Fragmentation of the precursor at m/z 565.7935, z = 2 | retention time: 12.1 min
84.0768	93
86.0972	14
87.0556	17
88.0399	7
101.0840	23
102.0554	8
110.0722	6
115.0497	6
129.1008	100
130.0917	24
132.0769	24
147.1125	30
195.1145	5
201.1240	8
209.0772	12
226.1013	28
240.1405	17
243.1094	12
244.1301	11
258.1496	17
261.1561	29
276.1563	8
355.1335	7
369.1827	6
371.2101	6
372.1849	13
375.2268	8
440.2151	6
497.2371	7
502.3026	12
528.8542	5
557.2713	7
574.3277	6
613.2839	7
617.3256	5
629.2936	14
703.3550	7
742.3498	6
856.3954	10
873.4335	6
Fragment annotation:
y1 147.1125
y2 261.1561
y4 502.3026
y5 617.3256
y7 873.4335
b2 258.1496
b5 629.2936
y1-H2O 129.1008
y2-NH3 244.1301
y3-NH3 372.1849
b3-NH3 369.1827
b4-NH3 497.2371
precursor-NH3 2+ 557.2713
imm. L/I 86.0972
imm. N 87.0556
imm. D 88.0399
imm. E 102.0554
Ranked matches: {"KEQQDLQNK": "99%"}
PTMs: none
Elemental formula: C46H79N15O18
Monoisotopic mass: 1129.5728 Da
Share of listed intensity explained: 48%
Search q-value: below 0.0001
Protein match: Pneumococcal surface protein A (pspA, A0A0H2UMZ8)
Position in protein: 142-150
Species: Streptococcus pneumoniae
Neutral mass: 1129.572 Da
Order not shown by the fragments: K1-E2, L6-Q7

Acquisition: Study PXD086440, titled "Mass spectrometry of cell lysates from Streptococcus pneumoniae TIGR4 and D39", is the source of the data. Species listed for the study: Streptococcus pneumoniae TIGR4 and Streptococcus pneumoniae D39. Sample details: strain: TIGR4; genotype: wild type; material: cell lysate; extract: size-exclusion fractions 4-5, >10 kDa, SDS-PAGE band. Digestion of the proteins employed trypsin. The instrument in this experiment was Q Exactive HF.